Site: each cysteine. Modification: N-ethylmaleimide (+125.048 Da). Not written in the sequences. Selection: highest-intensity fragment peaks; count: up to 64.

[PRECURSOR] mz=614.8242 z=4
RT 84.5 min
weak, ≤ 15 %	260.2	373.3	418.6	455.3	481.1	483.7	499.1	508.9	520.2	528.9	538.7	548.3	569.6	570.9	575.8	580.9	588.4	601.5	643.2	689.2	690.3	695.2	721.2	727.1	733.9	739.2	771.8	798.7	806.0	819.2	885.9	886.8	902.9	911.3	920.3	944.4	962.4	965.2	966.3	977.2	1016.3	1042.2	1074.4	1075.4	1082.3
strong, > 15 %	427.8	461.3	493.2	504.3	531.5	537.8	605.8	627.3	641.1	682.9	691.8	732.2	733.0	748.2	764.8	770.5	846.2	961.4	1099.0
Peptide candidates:
  IIRHPNYNSWTLDNDIMLIK [near certain, 99%]
Precursor error: -0.2 ppm
Matched intensity: 47%
Backbone bonds with an ion: 10 of 19
Protein match: Anionic trypsin-2 (Prss2, P07146)
Species: Mus musculus
Observed mass: 2455.268 Da
Fragment assignments:
260.2  y2
373.3  y3
481.1  y8++
504.3  y4
520.2  b4
537.8  b13+++ or y9++
548.3  b9++
575.8  b14+++
588.4  y10++
641.1  b10++
682.9  b11-H2O++
691.8  b11++
732.2  y6
733.0  b18+++
748.2  b12++
806.0  b13++
846.2  y7
920.3  y15++ or b15++
944.4  y8-NH3
961.4  y8
962.4  y8 iso1
977.2  b16++
1042.2  b17++
1074.4  y9
1075.4  y9 iso1
1099.0  b18++

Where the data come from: Digested with trypsin. Instrument: Orbitrap Fusion Lumos, CID. Fragment masses are of low resolution, good to about 0.5 m/z.